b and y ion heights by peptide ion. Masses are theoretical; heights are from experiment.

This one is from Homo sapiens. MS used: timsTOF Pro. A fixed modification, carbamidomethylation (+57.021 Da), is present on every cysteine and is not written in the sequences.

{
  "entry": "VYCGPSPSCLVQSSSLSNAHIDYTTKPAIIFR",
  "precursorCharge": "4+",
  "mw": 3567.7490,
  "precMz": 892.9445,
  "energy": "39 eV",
  "mz_array": [263.139, 322.187, 423.170, 480.191, 548.355, 619.393, 664.276, 716.445, 787.938, 844.540, 848.361, 923.994, 1008.391, 1024.052, 1067.568, 1111.084, 1121.475, 1123.022, 1175.114, 1209.699, 1220.544, 1224.648, 1574.869],
  "intensity_array": [5557, 4546, 5908, 10000, 4092, 3635, 3484, 2374, 6313, 2576, 6211, 5654, 4243, 3738, 5049, 4192, 3738, 5708, 6313, 3284, 2172, 5352, 2778],
  "label": ["b2", "y2", "b3", "b4", "y4", "y5", "b6", "y6", "y13^2+", "y7", "b8", "y16^2+", "b9", "y18^2+", "y19^2+", "y20^2+", "b10", "b21^2+", "y21^2+", "y10", "b11", "y22^2+", "y13"]
}

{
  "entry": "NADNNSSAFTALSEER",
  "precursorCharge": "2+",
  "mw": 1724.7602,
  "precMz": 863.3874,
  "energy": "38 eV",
  "mz_array": [301.114, 304.162, 415.157, 520.236, 529.200, 616.232, 633.320, 704.357, 774.301, 805.405, 952.473, 1023.511, 1093.454, 1110.543],
  "intensity_array": [8447, 10000, 5532, 4854, 6895, 7959, 7280, 6992, 9902, 9805, 3787, 9028, 1068, 4758],
  "label": ["b3", "y2", "b4", "y4", "b5", "b6", "y5", "y6", "b8", "y7", "y8", "y9", "b11", "y10"]
}

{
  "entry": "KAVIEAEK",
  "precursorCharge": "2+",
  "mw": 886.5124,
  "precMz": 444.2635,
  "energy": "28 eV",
  "mz_array": [276.155, 412.292, 476.235, 589.319, 612.372, 688.388, 741.414],
  "intensity_array": [6001, 6787, 10000, 6216, 3999, 6216, 4500],
  "label": ["y2", "b4", "y4", "y5", "b6", "y6", "b7"]
}

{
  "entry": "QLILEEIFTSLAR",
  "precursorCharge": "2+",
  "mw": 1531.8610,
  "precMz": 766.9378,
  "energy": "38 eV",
  "mz_array": [355.234, 446.272, 547.320, 597.361, 694.388, 726.403, 807.472, 839.487, 936.515, 1065.557, 1174.635, 1178.642, 1291.726, 1404.810],
  "intensity_array": [4363, 2881, 5557, 2510, 10000, 3333, 2922, 3291, 2798, 9097, 2305, 4939, 2058, 782],
  "label": ["b3", "y4", "y5", "b5", "y6", "b6", "y7", "b7", "y8", "y9", "b10", "y10", "y11", "y12"]
}

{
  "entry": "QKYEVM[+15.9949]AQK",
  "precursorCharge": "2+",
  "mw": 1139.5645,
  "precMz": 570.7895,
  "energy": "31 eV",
  "mz_array": [346.208, 420.224, 549.267, 592.312, 721.355, 884.418, 1012.513],
  "intensity_array": [5962, 4678, 3579, 3623, 10000, 3716, 3669],
  "label": ["y3", "b3", "b4", "y5", "y6", "y7", "y8"]
}

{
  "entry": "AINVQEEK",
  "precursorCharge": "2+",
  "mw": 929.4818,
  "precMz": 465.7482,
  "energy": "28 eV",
  "mz_array": [299.171, 405.198, 533.257, 632.325, 746.368, 859.452],
  "intensity_array": [4412, 2135, 5303, 4485, 10000, 1459],
  "label": ["b3", "y3", "y4", "y5", "y6", "y7"]
}